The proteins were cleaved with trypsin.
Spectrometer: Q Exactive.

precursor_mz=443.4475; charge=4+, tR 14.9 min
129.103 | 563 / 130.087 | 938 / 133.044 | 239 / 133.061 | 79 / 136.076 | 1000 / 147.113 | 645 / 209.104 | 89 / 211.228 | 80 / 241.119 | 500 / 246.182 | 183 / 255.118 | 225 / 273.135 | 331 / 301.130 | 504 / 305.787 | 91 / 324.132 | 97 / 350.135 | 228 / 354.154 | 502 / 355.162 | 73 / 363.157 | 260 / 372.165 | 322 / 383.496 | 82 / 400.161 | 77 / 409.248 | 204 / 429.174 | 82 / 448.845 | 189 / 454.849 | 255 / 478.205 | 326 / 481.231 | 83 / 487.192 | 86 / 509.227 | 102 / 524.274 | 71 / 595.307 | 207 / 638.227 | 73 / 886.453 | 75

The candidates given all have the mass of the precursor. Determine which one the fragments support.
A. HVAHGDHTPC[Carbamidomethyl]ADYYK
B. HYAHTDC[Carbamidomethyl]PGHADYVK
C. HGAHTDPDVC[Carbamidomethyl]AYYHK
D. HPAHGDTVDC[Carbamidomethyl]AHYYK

Final answer: B, HYAHTDC[Carbamidomethyl]PGHADYVK.

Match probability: 0.99
Peak labels:
  129.103 y1-H2O
  130.087 y1-NH3
  133.044 imm. C(cam)
  136.076 imm. Y
  147.113 y1
  209.104 internal AH
  246.182 y2
  255.118 b4^2+
  273.135 a2
  301.130 b2
  324.132 internal HAD
  350.135 internal ADY
  354.154 b3-H2O
  363.157 b6^2+
  372.165 b3
  409.248 y3
  454.849 b12^3+
  478.205 internal PGHAD
  481.231 a4
  487.192 internal HADY
  509.227 b4
  524.274 y4
  595.307 y5
  886.453 y8